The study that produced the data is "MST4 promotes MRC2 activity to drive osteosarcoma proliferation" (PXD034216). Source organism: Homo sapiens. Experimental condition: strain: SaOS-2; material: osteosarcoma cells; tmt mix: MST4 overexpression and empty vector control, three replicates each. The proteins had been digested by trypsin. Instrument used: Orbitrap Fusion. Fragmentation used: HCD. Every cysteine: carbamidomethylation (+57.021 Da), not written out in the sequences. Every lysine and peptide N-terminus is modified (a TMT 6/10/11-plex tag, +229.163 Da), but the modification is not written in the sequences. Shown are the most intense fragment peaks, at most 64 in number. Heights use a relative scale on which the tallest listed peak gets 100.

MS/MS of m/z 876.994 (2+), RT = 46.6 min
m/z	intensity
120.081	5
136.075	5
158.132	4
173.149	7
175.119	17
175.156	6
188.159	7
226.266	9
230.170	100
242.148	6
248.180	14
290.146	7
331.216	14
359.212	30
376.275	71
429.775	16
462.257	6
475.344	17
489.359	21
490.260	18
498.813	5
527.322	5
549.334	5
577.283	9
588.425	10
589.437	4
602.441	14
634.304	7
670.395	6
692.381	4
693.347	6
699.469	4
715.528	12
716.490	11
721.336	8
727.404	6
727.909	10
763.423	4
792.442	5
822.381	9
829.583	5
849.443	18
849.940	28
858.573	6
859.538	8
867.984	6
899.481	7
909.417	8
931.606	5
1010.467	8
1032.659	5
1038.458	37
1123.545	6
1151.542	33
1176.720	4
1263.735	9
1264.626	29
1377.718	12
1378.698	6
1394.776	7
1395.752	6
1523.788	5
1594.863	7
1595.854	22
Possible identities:
- EMSGSTSELLIK 99%
PTMs: only the fixed ones
Chemical formula: C70[13C]8H135N15[15N]2O25S
Theoretical neutral mass: 1751.9745 Da
Matched intensity: 58%
Bond coverage: 11 of 11
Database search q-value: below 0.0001
Source protein: E3 ubiquitin-protein ligase RAD18 (RAD18, Q9NS91)
Location: 140-151
Taxon: Homo sapiens
Peak annotations:
120.081	5	unassigned
136.075	5	unassigned
158.132	4	unassigned
173.149	7	unassigned
175.119	17	unassigned
175.156	6	unassigned
188.159	7	unassigned
226.266	9	unassigned
230.170	100	intact tag
242.148	6	unassigned
248.180	14	unassigned
290.146	7	unassigned
331.216	14	a1
359.212	30	b1
376.275	71	y1
429.775	16	unassigned
462.257	6	a2
475.344	17	unassigned
489.359	21	y2
490.260	18	unassigned
498.813	5	unassigned
527.322	5	unassigned
549.334	5	unassigned
577.283	9	b3
588.425	10	unassigned
589.437	4	unassigned
602.441	14	y3
634.304	7	b4
670.395	6	unassigned
692.381	4	unassigned
693.347	6	a5
699.469	4	unassigned
715.528	12	y4
716.490	11	unassigned
721.336	8	b5
727.404	6	unassigned
727.909	10	unassigned
763.423	4	unassigned
792.442	5	unassigned
822.381	9	b6
829.583	5	unassigned
849.443	18	unassigned
849.940	28	unassigned
858.573	6	unassigned
859.538	8	unassigned
867.984	6	parent-H2O 2+
899.481	7	unassigned
909.417	8	b7
931.606	5	y6
1010.467	8	a8
1032.659	5	y7
1038.458	37	b8
1123.545	6	a9
1151.542	33	b9
1176.720	4	unassigned
1263.735	9	y10
1264.626	29	b10
1377.718	12	b11
1378.698	6	unassigned
1394.776	7	y11
1395.752	6	unassigned
1523.788	5	unassigned
1594.863	7	unassigned
1595.854	22	unassigned